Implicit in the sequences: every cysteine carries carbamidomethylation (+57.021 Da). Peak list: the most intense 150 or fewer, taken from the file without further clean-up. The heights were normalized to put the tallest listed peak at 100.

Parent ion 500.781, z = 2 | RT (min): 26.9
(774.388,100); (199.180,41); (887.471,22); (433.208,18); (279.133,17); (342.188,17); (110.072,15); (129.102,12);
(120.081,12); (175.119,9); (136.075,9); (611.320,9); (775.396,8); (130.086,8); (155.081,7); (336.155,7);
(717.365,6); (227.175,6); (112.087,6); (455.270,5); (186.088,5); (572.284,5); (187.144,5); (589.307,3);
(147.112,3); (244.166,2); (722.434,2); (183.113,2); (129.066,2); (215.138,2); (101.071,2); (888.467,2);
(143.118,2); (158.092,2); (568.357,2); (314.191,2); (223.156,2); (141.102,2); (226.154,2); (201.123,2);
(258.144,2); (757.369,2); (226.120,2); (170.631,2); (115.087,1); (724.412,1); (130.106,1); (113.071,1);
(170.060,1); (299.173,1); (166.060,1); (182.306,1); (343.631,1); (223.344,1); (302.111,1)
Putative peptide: LLGQRPGPY
Conf.: very strong, 99%
PTMs: none
Cleavages seen: 7 of 8
Protein: Heterogeneous nuclear ribonucleoprotein H3 (HNRNPH3, P31942)
Residues: 106-114
Organism: Homo sapiens
Stretches of unproven order: P8-Y9
Interpreted peaks:
101.071 immonium Q
112.087 immonium R-NH3
136.075 immonium Y
155.081 int(PG)
158.092 int(GQ-CO)
186.088 int(GQ)
199.180 a2
227.175 b2
279.133 y2
299.173 int(LGQ)
336.155 y3
342.188 int(GQR)
433.208 y4
455.270 int(LGQR)
568.357 b5
572.284 y5-NH3
589.307 y5
717.365 y6
722.434 b7
774.388 y7
775.396 y7 13C
887.471 y8
888.467 y8 13C

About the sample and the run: Source organism: Homo sapiens. Sample conditions: strain: HUVEC (primary human umbilical vein endothelial cells); material: endothelial cells; extract: cytoplasmic protein fraction; treatment: untreated control; method: Q Exactive, data-dependent acquisition, label-free. Precursor fragmentation: HCD.